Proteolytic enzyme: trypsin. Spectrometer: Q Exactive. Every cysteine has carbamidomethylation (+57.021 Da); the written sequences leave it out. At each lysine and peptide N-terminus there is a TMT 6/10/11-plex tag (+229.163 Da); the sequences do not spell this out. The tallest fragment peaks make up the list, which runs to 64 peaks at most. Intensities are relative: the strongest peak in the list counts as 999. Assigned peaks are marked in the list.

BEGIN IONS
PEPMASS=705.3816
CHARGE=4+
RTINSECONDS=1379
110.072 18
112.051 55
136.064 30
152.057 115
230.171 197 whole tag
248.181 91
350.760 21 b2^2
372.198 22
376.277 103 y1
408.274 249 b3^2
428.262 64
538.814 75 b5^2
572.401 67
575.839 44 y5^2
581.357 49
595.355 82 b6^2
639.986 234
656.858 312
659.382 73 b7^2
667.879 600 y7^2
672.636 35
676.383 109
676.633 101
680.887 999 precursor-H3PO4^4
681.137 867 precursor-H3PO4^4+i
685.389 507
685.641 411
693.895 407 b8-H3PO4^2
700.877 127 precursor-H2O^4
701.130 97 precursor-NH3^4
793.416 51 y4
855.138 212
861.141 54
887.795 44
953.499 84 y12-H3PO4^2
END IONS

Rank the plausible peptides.
1. IKDTCIQS(ph)PSKECQK 99%

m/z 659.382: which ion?
The identity of the m/z 659.382 peak is b7^2: the first 7 residues (IKDTCIQ), charge 2+.

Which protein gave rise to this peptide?
Centromere protein C (CENPC, Q03188), residues 66 to 80.